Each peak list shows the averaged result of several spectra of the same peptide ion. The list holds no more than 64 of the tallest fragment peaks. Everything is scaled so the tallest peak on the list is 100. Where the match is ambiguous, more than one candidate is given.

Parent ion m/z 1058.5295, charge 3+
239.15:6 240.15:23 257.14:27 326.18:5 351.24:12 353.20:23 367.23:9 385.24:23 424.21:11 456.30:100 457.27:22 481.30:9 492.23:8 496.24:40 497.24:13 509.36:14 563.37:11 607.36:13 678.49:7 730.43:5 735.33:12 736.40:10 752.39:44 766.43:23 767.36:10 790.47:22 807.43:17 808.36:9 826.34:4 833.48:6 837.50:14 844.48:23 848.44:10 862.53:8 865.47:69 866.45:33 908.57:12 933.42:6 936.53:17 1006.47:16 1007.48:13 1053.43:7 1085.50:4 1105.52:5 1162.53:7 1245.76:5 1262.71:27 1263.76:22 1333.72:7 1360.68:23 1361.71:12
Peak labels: 239.15 b2-H2O, 240.15 b2-NH3, 257.14 b2, 367.23 b3-H2O, 385.24 b3, 456.30 y4, 457.27 y4 isotope, 496.24 b4-NH3, 497.24 b4-NH3 isotope, 752.39 b6-NH3, 766.43 y8-H3PO4, 767.36 y8-H3PO4 isotope, 807.43 y7, 808.36 y7 isotope, 837.50 y9-H3PO4, 865.47 b7-NH3, 866.45 b7-NH3 isotope, 908.57 y10-H3PO4, 936.53 b8-NH3, 1006.47 y10, 1007.48 y10 isotope, 1053.43 y22-H2O++, 1105.52 y11, 1162.53 y12, 1262.71 y14-H3PO4, 1333.72 y15-H3PO4, 1360.68 y14, 1361.71 y14 isotope
Suggested sequence: QQQQQQLAPSPAPLNLAPTGVAAGPSS[+79.9663]PPSR
Chance of being right: 0.75
Lower-ranked matches: QQQQQQLAPSPAPLNLAPTGVAAGPS[+79.9663]SPPSR (0.15)

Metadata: Material from Zea mays was analysed. Precursors were fragmented using HCD. Fragment tolerance: 0.5 m/z.